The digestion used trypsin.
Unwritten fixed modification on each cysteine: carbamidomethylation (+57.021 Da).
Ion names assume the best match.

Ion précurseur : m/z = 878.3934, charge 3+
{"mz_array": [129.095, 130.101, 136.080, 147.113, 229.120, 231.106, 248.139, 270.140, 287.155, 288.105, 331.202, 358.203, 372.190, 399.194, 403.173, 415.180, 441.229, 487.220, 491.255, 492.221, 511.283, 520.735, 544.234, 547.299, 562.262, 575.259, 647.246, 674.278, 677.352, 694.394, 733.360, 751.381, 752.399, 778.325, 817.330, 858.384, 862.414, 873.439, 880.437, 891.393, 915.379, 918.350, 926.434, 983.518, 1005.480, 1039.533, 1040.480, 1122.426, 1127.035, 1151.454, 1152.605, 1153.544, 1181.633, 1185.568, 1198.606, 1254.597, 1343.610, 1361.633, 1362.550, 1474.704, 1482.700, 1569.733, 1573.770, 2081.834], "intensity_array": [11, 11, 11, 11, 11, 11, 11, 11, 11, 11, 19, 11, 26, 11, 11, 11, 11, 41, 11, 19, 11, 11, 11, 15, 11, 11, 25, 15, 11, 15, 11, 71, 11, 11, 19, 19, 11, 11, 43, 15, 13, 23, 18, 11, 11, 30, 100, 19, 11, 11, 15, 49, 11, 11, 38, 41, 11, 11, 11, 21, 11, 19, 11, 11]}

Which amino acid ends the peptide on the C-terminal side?
Lysine (K).

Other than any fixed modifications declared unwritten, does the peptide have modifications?
Yes, record cyclisation to pyroglutamate on the N-terminus.

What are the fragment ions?
147.113 y1 +K, 547.299 y5, 880.437 y8 +EGF, 1040.480 y9 +C, 520.735 y9++, 1153.544 y10 +L, 1254.597 y11 +T, 1482.700 y13 +DL, 1569.733 y14 +S, 372.190 b3 +(-17.03)-QFL, 487.220 b4 +D, 647.246 b5 +C, 1151.454 b10, 677.352 y6-NH3, 862.414 y8-H2O, 733.360 y13-NH3++, 817.330 b7-H2O, 918.350 b8-H2O, 1362.550 b12-NH3

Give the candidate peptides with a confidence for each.
1. (-17.03)-QFLDCSTTQSDLTLCEGFSEALK (prob. 0.99)

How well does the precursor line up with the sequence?
The error is -3.4 ppm, given a calculated m/z of 878.3964.

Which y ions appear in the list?
y1, y5, y8, y9, y10, y11, y13 and y14.